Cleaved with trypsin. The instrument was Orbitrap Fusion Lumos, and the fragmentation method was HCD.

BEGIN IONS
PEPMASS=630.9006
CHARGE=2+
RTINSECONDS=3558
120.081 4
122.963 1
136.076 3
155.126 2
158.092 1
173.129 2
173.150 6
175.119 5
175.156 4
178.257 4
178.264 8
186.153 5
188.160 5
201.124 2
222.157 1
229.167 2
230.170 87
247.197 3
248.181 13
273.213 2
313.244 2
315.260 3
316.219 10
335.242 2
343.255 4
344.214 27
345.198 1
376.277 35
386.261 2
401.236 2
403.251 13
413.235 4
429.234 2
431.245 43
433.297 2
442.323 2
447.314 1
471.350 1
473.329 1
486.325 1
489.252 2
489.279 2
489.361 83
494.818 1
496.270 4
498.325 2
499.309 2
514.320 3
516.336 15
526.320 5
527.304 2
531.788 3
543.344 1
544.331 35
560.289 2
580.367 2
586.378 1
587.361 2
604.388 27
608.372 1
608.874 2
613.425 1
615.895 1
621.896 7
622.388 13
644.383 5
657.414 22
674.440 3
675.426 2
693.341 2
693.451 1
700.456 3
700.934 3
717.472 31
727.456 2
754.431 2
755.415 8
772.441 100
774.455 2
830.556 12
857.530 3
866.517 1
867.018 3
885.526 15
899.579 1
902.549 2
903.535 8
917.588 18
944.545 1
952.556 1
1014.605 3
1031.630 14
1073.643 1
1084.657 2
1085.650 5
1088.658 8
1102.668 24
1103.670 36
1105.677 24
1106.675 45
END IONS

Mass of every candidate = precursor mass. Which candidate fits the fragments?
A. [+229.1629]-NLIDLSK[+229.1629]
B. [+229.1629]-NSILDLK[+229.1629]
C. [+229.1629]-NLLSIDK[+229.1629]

B fits best. Looking at matched b and y ions, we get 4 for A, 12 for B and 6 for C.

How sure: 99%
Matched peaks: {"173.129": "internal SI-CO", "201.124": "internal SI", "230.170": "tag ion", "316.219": "a1", "344.214": "b1", "376.277": "y1", "403.251": "a2", "413.235": "b2-H2O", "429.234": "internal SILD", "431.245": "b2", "471.350": "y2-H2O", "489.361": "y2", "516.336": "a3", "526.320": "b3-H2O", "527.304": "b3-NH3", "544.331": "b3", "586.378": "y3-H2O", "587.361": "y3-NH3", "604.388": "y3", "621.896": "parent-H2O++", "622.388": "parent-NH3++", "657.414": "b4", "717.472": "y4", "754.431": "b5-H2O", "755.415": "b5-NH3", "772.441": "b5", "830.556": "y5", "857.530": "a6", "885.526": "b6", "899.579": "y6-H2O", "917.588": "y6"}